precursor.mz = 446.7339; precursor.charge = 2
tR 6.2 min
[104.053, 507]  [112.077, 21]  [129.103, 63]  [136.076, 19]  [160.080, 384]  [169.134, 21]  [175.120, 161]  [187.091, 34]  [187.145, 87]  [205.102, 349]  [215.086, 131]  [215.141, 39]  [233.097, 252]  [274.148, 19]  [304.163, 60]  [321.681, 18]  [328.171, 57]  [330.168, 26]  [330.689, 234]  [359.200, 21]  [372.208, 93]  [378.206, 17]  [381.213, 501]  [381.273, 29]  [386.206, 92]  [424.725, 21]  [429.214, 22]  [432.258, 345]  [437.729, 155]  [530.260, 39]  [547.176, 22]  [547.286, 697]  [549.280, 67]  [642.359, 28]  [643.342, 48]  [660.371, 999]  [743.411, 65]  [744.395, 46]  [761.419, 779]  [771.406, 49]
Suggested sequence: MTLDKER - firm, 99%
Formula: C36H65N11O13S
Theoretical neutral mass: 891.4484 Da
Precursor mass error: +5.4 ppm
Matched intensity: 87%
Bonds covered: 6 of 6
Source protein: Adenylyl-sulfate reductase (DEACI_0464, A0A8S0Y1R2)
Species: Acididesulfobacillus acetoxydans
Specificity: one end was not made by the enzyme
What each peak is:
m/z 660.37: y5
m/z 761.42: y6
m/z 547.29: y4
m/z 104.05: immonium M
m/z 381.21: y6++
m/z 205.10: a2
m/z 432.26: y3
m/z 233.10: b2
m/z 330.69: y5++
m/z 175.12: y1
m/z 437.73: precursor-H2O++
m/z 215.09: b2-H2O
m/z 372.21: y6-H2O++
m/z 187.15: int TL-CO
m/z 743.41: y6-H2O
m/z 304.16: y2
m/z 328.17: b3-H2O
m/z 643.34: y5-NH3
m/z 744.40: y6-NH3
m/z 215.14: int TL
m/z 530.26: y4-NH3
m/z 642.36: y5-H2O
m/z 330.17: int TLD
m/z 274.15: y4++
m/z 321.68: y5-H2O++

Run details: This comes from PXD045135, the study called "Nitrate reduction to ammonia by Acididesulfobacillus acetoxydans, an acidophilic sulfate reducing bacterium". Derived from Acididesulfobacillus acetoxydans. Sample conditions: strain: DSM 29876; material: cells; medium: anoxic basal medium with glycerol and yeast extract; time: mid-exponential phase; treatment: sulfate as electron acceptor (20 mM sulfate). Proteolysis: trypsin. Fragment spectra were generated by HCD and measured on Orbitrap Exploris 480.